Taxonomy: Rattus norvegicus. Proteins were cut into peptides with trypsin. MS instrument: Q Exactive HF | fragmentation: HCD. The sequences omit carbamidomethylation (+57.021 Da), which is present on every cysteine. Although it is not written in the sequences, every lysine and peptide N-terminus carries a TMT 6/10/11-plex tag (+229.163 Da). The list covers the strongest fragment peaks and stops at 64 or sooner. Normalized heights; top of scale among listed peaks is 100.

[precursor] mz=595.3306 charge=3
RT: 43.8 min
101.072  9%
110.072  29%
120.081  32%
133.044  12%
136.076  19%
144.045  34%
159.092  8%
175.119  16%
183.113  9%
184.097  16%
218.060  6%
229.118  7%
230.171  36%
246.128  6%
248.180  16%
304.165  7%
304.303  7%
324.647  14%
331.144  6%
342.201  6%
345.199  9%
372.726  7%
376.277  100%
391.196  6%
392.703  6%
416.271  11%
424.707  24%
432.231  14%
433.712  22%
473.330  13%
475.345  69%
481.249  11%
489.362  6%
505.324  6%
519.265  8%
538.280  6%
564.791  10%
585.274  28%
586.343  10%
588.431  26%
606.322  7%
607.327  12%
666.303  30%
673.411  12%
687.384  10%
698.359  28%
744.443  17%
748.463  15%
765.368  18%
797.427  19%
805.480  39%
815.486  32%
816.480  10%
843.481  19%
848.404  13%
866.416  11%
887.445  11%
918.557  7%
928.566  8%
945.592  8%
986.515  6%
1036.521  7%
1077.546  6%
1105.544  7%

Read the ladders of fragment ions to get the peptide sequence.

With m/z 595.3306 and charge 3+, the precursor has a neutral mass of 1782.970 Da.

y series (read from the C-terminus; start 19.018, water plus a proton):
y1 376.277: +357.259 = K(+229.16)
y2 475.345: +99.068 = V
y3 588.431: +113.086 = L/I
y4 748.463: +160.032 = C(+57.02)
y5 805.480: +57.017 = G
What remains between the final y ion and the whole peptide (MH+)? 978.50 = an open gap

Beginning at a proton (1.007), read the b ions from the N-terminus:
b2 432.231: +431.224 = a gap consistent with A + M, or D + S, after taking off the terminal +229.16
b3 519.265: +87.034 = S
b4 666.303: +147.038 = M(+15.99)
b5 765.368: +99.065 = V
b6 866.416: +101.048 = T
b8 1036.521: +170.105 = a gap consistent with A + V, or G + L/I

Across the two ladders, b 866.416 to the complement of y 805.480: 113.09 = L/I

The steps fix (431.224 Da)SM[+15.9949]VTLGCLVK, where a mass stands for residues that they leave open. L is written for L/I.

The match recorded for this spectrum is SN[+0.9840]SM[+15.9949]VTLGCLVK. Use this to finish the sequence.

431.224: [+229.1629]-SN[+0.9840], 431.222 by calculation
Its calculated mass is 1782.963 Da, and the precursor gives 1782.970.

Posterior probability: 98%
Fragment annotation: 133.044 immonium C(cam), 230.171 cleaved tag, 331.144 LGC internal, 376.277 y1, 432.231 b2, 475.345 y2, 519.265 b3, 588.431 y3, 666.303 b4, 748.463 y4, 765.368 b5, 805.480 y5, 848.404 b6-H2O, 866.416 b6, 1036.521 b8